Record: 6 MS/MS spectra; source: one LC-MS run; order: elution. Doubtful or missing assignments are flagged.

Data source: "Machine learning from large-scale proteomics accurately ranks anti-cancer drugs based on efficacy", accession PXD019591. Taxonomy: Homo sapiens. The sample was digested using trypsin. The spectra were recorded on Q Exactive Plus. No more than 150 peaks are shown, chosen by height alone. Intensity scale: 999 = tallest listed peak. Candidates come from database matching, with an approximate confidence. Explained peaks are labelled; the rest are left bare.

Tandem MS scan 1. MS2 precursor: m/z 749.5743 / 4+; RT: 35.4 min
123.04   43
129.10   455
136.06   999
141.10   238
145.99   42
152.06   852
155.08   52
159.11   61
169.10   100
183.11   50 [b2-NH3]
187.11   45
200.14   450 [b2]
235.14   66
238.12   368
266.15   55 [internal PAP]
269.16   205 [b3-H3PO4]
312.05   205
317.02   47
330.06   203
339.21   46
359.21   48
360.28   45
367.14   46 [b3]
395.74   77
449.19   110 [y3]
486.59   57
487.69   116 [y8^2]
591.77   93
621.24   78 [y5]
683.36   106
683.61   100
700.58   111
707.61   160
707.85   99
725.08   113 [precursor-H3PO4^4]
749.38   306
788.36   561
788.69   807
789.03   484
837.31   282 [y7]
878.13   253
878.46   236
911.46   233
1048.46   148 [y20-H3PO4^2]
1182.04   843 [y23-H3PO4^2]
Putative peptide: AKS(+79.97)PAPGLASGDRPPSVS(+79.97)SVHSEGDC(+57.02)NR (0.25) or AKS(+79.97)PAPGLASGDRPPS(+79.97)VSSVHSEGDC(+57.02)NR (0.25) or AKS(+79.97)PAPGLASGDRPPSVSS(+79.97)VHSEGDC(+57.02)NR (0.20) or AKS(+79.97)PAPGLAS(+79.97)GDRPPSVSSVHSEGDC(+57.02)NR (0.20)
Positional isomers that this scan does not fully resolve.
Protein match: Nuclear receptor corepressor 2 (NCOR2, Q9Y618) | Residues: 2411-2438 | Precursor neutral mass: 2994.268 Da

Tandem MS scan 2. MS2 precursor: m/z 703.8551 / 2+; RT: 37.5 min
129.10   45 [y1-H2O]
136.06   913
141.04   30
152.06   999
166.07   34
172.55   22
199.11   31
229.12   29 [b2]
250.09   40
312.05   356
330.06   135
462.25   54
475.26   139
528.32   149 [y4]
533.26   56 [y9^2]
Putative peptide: LDIPTGTT(+79.97)PQRK (0.60) or LDIPT(+79.97)GTTPQRK (0.20) or LDIPTGT(+79.97)TPQRK (0.10)
Positional isomers that this scan does not fully resolve.
Protein match: Kinesin-like protein KIF11 (KIF11, P52732) | Residues: 919-930 | Precursor neutral mass: 1405.696 Da

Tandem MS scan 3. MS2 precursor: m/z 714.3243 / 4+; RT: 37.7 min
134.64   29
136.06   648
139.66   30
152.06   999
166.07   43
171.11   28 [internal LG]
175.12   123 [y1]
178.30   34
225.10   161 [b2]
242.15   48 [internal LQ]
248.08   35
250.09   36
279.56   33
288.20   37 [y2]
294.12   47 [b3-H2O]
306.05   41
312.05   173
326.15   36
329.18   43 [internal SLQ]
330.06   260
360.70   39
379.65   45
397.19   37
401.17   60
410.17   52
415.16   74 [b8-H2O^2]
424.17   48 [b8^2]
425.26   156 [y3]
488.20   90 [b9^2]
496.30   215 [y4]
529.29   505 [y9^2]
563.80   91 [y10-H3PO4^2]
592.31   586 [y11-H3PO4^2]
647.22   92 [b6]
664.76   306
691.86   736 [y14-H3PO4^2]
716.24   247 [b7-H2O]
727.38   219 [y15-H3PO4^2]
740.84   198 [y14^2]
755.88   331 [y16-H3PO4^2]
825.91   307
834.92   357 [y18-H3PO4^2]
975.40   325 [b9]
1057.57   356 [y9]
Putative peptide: SHSS(+79.97)PASLQLGTGAGAAGS(+79.97)PAQQHAHLR (0.50) or SHS(+79.97)SPASLQLGTGAGAAGS(+79.97)PAQQHAHLR (0.45)
Positional isomers that this scan does not fully resolve.
Protein match: WW domain-containing transcription regulator protein 1 (WWTR1, Q9GZV5) | Residues: 87-114 | Precursor neutral mass: 2853.268 Da

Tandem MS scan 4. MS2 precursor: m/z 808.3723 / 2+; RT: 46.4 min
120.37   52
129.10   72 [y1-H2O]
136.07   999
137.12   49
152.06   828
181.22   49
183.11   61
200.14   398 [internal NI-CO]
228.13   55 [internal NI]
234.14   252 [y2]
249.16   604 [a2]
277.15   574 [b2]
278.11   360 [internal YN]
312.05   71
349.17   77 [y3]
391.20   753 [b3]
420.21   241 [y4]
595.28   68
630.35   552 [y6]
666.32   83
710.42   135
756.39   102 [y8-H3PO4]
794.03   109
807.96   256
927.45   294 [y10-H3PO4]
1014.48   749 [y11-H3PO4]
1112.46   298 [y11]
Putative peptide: IYNISGNGS(+79.97)PLADSK (0.99)
Elemental formula: C66H107N18O27P | Protein match: Borealin (CDCA8, Q53HL2) | Residues: 211-225 | Precursor neutral mass: 1614.730 Da | Residues whose order the peaks leave open: I1-Y2, S5-S9, P10-L11, S14-K15

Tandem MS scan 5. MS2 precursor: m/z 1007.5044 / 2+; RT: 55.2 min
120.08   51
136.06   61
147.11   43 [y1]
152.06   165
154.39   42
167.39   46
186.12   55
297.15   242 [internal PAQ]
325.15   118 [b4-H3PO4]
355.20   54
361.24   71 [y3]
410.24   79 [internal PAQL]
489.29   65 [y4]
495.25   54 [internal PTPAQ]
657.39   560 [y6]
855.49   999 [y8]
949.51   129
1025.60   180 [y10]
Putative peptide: SPAS(+79.97)PLNNQGIPTPAQLTK (0.50) or S(+79.97)PASPLNNQGIPTPAQLTK (0.40)
Positional isomers that this scan does not fully resolve.
Protein match: BTB/POZ domain-containing protein KCTD1 (KCTD1, Q719H9) | Residues: 9-27 | Precursor neutral mass: 2012.994 Da

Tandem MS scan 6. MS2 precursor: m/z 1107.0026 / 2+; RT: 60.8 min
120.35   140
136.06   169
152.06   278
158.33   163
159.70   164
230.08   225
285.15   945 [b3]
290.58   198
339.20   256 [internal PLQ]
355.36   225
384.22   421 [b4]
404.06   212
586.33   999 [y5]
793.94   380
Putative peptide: GLNVIGASDQS(+79.97)PLQS(+79.97)PSNLR (0.50) or GLNVIGAS(+79.97)DQSPLQS(+79.97)PSNLR (0.10)
Positional isomers that this scan does not fully resolve.
Precursor neutral mass: 2211.991 Da